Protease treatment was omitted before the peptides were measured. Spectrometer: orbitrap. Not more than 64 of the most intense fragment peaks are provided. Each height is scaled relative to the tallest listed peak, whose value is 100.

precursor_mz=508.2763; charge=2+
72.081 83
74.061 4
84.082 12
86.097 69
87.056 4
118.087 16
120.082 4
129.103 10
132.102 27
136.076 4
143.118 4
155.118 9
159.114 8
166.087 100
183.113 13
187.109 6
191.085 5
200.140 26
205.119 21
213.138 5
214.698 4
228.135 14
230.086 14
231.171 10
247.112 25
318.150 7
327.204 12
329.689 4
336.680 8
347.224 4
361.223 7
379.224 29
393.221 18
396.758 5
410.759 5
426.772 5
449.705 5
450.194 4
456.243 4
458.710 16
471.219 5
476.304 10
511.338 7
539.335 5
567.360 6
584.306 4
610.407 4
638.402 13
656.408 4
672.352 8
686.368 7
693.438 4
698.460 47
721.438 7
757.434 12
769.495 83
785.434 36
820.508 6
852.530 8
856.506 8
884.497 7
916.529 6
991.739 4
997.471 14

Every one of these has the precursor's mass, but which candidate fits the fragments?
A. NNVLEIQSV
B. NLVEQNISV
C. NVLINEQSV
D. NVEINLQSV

Choose B, NLVEQNISV. The b and y ions that match come to 2 for A, 6 for B, 3 for C and 3 for D.

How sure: high
Fragment annotation:
- 72.081: imm(V)
- 86.097: imm(L/I)
- 87.056: a1
- 118.087: y1
- 187.109: y2-H2O
- 200.140: a2
- 205.119: y2
- 228.135: b2
- 327.204: b3
- 456.243: b4
- 471.219: int. VEQN
- 584.306: b5